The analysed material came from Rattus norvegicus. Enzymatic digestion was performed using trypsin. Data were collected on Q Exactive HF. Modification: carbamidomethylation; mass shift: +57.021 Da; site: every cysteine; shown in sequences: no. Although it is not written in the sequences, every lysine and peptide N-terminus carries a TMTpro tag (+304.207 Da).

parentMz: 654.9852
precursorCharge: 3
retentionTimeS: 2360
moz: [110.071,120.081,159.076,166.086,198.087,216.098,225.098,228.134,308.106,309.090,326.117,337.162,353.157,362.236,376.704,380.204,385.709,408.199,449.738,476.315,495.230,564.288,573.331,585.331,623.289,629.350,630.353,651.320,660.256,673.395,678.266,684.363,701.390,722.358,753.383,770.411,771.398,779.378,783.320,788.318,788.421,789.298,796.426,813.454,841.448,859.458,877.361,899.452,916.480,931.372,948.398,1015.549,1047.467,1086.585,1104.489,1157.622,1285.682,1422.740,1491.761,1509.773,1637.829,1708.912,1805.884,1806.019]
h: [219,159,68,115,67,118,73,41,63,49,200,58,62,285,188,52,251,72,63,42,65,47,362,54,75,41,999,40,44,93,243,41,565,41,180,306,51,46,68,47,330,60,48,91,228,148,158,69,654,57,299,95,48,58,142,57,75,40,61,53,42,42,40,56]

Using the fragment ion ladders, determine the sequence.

Charge 3+ and m/z 654.9852 put the neutral mass of the precursor at 1961.934 Da.

y-ion series, C-terminus onward, starting at 19.018 (water plus a proton):
y1 166.086: +147.068 = F
y2 326.117: +160.031 = C(+57.02)
y ion 678.266: +352.149 = a gap (residues unknown)
y ion 877.361: +199.095 = tentatively A + Q, order unknown
y ion 948.398: +71.037 = A
y ion 1047.467: +99.069 = V
y ion 1104.489: +57.022 = G
Last y ion to whole peptide (MH+): 858.45 = a gap (residues unknown)

b series | from N-terminus | start H+ (1.007):
b1 362.236: +361.229 = G with the terminal +304.21
b3 573.331: +211.095 = tentatively N + P, order unknown
b4 630.353: +57.022 = G
b5 701.390: +71.037 = A
b6 788.421: +87.031 = S
b7 859.458: +71.037 = A
b8 916.480: +57.022 = G
b9 1015.549: +99.069 = V
b10 1086.585: +71.036 = A
b11 1157.622: +71.037 = A
b12 1285.682: +128.060 = Q
b13 1422.740: +137.058 = H
b14 1509.773: +87.033 = S
b15 1637.829: +128.056 = Q
Delta mass, final b ion to full peptide (MH+ minus water): 307.10 = tentatively C(+57.02) + F, order unknown

These steps get as far as G[211.095]GASAGVAAQHSQCF, leaving the gaps open.

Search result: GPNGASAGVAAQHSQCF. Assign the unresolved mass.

PN accounts for the 211.095 gap (calc. 211.096).
Total: 1961.934 Da calculated, 1961.934 Da from the precursor.

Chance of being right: 99%
Peaks accounted for: 630.353 = b4; 916.480 = b8; 701.390 = b5; 573.331 = b3; 788.421 = b6; 770.411 = b6-H2O; 948.398 = y8; 362.236 = b1; 678.266 = y5; 841.448 = b7-H2O; 110.071 = imm(H); 326.117 = y2; 120.081 = imm(F); 877.361 = y7; 859.458 = b7; 1104.489 = y10; 216.098 = SQ internal; 166.086 = y1; 1015.549 = b9; 673.395 = a5; 1285.682 = b12; 225.098 = HS internal; 408.199 = AAQH internal; 159.076 = AS internal; 198.087 = SQ-H2O internal; 308.106 = y2-H2O; 353.157 = QHS internal; 1491.761 = b14-H2O; 789.298 = y6-NH3; 1086.585 = b10; 337.162 = AQH internal; 931.372 = y8-NH3; 1157.622 = b11; 1509.773 = b14; 771.398 = b6-NH3; 1047.467 = y9; 788.318 = y6-H2O; 660.256 = y5-H2O; 1637.829 = b15; 228.134 = AGV internal; 684.363 = b5-NH3; 1422.740 = b13